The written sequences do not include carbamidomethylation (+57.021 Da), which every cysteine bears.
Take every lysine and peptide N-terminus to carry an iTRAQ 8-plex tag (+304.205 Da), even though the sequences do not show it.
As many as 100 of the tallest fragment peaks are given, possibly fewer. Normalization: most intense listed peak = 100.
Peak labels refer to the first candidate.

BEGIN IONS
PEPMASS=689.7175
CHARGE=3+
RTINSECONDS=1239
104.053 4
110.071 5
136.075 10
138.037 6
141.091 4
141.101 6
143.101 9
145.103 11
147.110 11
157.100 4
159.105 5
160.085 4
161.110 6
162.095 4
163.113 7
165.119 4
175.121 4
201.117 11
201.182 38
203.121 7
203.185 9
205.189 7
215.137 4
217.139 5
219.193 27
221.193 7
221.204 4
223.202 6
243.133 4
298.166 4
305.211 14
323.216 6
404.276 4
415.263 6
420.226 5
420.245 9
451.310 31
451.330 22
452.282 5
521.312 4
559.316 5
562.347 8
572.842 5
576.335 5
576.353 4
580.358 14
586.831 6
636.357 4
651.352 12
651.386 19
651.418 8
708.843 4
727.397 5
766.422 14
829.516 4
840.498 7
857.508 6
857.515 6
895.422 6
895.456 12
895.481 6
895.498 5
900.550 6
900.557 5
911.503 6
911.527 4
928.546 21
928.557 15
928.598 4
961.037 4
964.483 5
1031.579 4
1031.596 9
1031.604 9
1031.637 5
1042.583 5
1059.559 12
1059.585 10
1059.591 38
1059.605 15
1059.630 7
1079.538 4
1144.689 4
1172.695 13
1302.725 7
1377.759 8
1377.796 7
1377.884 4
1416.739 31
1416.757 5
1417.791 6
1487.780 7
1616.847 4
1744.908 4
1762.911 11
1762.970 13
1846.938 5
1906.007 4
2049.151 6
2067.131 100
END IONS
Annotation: 2067.13 precursor | 1059.59 b7 | 1416.74 b10 | 451.31 y1 | 928.55 b6 | 651.39 y3 | 580.36 y2 | 305.21 tag ion | 766.42 y4 | 1172.70 b8 | 895.46 y5 | 651.35 b9 2+ | 1031.60 a7 | 420.25 b1 | 562.35 y2-H2O | 840.50 b5-NH3 | 1487.78 b11 | 586.83 b8 2+ | 857.52 b5 | 900.55 a6 | 1042.58 b7-NH3 | 576.34 b2 | 559.32 b2-NH3 | 727.40 b4-NH3 | 1616.85 b12 | 104.05 immonium M | 911.53 b6-NH3 | 829.52 a5
Top candidate: DRPALAMIEDAEK
Est. probability: 99%
PTMs: only the fixed ones; Chemical formula: C75[13C]14H151N23[15N]2O28S; Calculated monoisotopic mass: 2066.1291 Da; Matched intensity: 44%; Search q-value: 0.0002; Observed mass: 2066.131 Da

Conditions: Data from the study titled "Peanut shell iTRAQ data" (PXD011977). The sample comes from Arachis hypogaea. Sample conditions: run type: fraction series; material: shell; extract: high-pH reversed-phase peptide fraction; itraq channels: mixed treatment conditions. Proteins were cut into peptides with trypsin. The instrument was TripleTOF 5600.